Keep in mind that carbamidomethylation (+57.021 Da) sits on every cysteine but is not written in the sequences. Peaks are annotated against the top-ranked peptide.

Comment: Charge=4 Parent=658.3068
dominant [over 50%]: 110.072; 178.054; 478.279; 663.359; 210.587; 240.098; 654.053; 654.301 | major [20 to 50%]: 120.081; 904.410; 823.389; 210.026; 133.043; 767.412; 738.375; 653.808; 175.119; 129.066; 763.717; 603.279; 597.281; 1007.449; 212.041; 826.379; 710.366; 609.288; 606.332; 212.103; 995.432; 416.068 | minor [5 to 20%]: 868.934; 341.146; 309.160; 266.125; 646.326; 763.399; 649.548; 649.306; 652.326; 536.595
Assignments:
110.072 imm H
478.279 y4
663.359 y6
654.053 parent-NH3++++
654.301 parent-NH3++++ isotope
120.081 imm F
904.410 b15++
823.389 y7
133.043 imm C(cam)
738.375 b12++
653.808 parent-H2O++++
175.119 y1
603.279 b15+++
1007.449 y17++
606.332 y5
995.432 y9
309.160 b5++
266.125 b2
646.326 y6-NH3
Likeliest peptide: HQLTHTEERPFVCGDCGQGFVR
Chance of being right: 0.90
Close rivals: none found
Chemical formula: C111H168N36O35S2
Theoretical neutral mass: 2629.1914 Da
Matched intensity: 54%
Bond coverage: 9 of 21
Source protein: Myeloid zinc finger 1 (MZF1, P28698)
Protein's organism: Homo sapiens
Stretches of unproven order: H1-Q2, L3-H5, T6-V12, G14-D15, G19-V21

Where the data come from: Derived from Homo sapiens. Conditions of this sample: strain: U2OS; material: cells; method: Q Exactive HF. The sample was digested using trypsin. Fragmentation by HCD.